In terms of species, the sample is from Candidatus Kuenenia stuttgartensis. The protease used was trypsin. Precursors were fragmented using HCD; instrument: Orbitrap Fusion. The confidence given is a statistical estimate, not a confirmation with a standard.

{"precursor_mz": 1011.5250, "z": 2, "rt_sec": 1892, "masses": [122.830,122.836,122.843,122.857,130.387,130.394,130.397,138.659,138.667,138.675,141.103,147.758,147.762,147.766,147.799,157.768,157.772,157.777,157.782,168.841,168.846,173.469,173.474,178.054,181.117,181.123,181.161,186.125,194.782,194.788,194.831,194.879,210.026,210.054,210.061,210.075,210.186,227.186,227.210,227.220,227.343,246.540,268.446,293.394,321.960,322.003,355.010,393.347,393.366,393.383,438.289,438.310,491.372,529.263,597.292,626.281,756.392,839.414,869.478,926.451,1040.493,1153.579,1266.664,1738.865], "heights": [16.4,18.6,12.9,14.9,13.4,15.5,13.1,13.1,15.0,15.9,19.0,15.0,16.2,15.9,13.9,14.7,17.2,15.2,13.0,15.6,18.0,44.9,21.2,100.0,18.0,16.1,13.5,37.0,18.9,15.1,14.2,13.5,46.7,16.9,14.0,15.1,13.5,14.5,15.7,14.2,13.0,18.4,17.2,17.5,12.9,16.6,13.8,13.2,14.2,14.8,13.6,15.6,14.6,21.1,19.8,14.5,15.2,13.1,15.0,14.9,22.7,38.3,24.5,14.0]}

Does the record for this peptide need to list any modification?
Yes, it bears carbamidomethylation on the N-terminus.

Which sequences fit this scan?
  [+57.0215]-KVEDNLILNSLESDFTK, high, 85%
  K[+57.0215]VEDNLILNSLESDFTK, very low, 5%
Same sequence; the site is what is uncertain.

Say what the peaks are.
{"1153.58": "y10", "186.13": "b1", "1266.66": "y11", "1040.49": "y9", "529.26": "b4", "597.29": "y5", "756.39": "b6", "869.48": "b7", "926.45": "y8", "626.28": "b5-NH3", "839.41": "y7"}

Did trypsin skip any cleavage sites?
The number of missed sites is 1: after K1.

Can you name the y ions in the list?
y5, y7, y8, y9, y10 and y11.